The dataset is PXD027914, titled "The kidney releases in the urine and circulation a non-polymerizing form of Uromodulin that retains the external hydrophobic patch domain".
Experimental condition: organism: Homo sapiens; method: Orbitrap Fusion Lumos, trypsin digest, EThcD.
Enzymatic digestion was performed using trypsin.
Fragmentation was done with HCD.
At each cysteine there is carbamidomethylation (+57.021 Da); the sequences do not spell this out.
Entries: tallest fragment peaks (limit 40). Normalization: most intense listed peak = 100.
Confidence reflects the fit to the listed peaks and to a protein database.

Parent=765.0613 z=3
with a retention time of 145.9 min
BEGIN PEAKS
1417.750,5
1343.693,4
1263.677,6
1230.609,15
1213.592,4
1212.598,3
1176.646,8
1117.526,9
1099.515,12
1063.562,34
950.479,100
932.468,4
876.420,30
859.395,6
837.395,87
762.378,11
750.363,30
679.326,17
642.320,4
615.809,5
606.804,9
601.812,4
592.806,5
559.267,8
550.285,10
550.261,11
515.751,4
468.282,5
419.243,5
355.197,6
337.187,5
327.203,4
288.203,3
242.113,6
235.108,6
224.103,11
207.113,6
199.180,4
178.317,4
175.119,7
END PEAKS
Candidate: YAGKDQVNPGSLILSAEMMLR [likely]; YAGQDKVNPGSLILSAEMMLR [long shot]
The fragments do not clearly separate these candidates.
Ions assigned for the leading candidate: {"y1": 175.119, "y2": 288.203, "y3": 419.243, "y4": 550.285, "y5": 679.326, "y6": 750.363, "y7": 837.395, "y8": 950.479, "y9": 1063.562, "y10": 1176.646, "y11": 1263.677, "y13": 1417.750, "b2": 235.108, "b7": 762.378, "b8": 876.420, "b10++": 515.751, "b11": 1117.526, "b11++": 559.267, "b12": 1230.609, "b12++": 615.809, "b13": 1343.693, "y8-H2O": 932.468, "b8-NH3": 859.395, "b11-H2O": 1099.515, "b11-H2O++": 550.261, "b12-H2O": 1212.598, "b12-NH3": 1213.592, "b12-H2O++": 606.804, "a2": 207.113, "int. PGS-H2O": 224.103, "int. PGS": 242.113, "int. PGSL": 355.197, "int. PGSLI": 468.282}